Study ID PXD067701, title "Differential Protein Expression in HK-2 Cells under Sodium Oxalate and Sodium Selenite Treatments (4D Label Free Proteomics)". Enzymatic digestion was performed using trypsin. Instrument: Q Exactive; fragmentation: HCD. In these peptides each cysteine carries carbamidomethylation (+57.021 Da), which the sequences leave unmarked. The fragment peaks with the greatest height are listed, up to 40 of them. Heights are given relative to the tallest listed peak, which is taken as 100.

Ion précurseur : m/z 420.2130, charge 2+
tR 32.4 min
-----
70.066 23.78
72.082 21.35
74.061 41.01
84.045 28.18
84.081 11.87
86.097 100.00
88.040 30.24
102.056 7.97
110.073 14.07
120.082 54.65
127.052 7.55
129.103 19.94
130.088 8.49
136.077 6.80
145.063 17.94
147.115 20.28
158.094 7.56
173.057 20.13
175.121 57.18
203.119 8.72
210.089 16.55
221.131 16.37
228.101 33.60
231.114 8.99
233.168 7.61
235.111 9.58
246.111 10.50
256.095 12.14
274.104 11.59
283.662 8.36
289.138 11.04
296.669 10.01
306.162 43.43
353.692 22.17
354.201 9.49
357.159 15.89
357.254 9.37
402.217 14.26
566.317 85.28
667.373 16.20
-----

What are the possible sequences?
DGTFLMR
Confidence: 90%

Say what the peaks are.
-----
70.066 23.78 ?
72.082 21.35 ?
74.061 41.01 Imm-T
84.045 28.18 ?
84.081 11.87 ?
86.097 100.00 Imm-L/I
88.040 30.24 a1
102.056 7.97 ?
110.073 14.07 ?
120.082 54.65 Imm-F
127.052 7.55 ?
129.103 19.94 ?
130.088 8.49 ?
136.077 6.80 ?
145.063 17.94 a2
147.115 20.28 ?
158.094 7.56 y1-NH3
173.057 20.13 b2
175.121 57.18 y1
203.119 8.72 ?
210.089 16.55 ?
221.131 16.37 ?
228.101 33.60 ?
231.114 8.99 ?
233.168 7.61 ?
235.111 9.58 ?
246.111 10.50 a3
256.095 12.14 b3-H2O
274.104 11.59 b3
283.662 8.36 y4^2
289.138 11.04 y2-NH3
296.669 10.01 ?
306.162 43.43 y2
353.692 22.17 y6-H2O^2
354.201 9.49 ?
357.159 15.89 ?
357.254 9.37 ?
402.217 14.26 y3-NH3
566.317 85.28 y4
667.373 16.20 ?
-----

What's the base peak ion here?
The annotation at m/z 86.097 is Imm-L/I, which stands for the immonium ion of leucine or isoleucine.

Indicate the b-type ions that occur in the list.
b2 and b3.

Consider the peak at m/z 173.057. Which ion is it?
Ion: b2. m/z: 173.057. Corresponds to the first 2 residues (DG), charge 1+.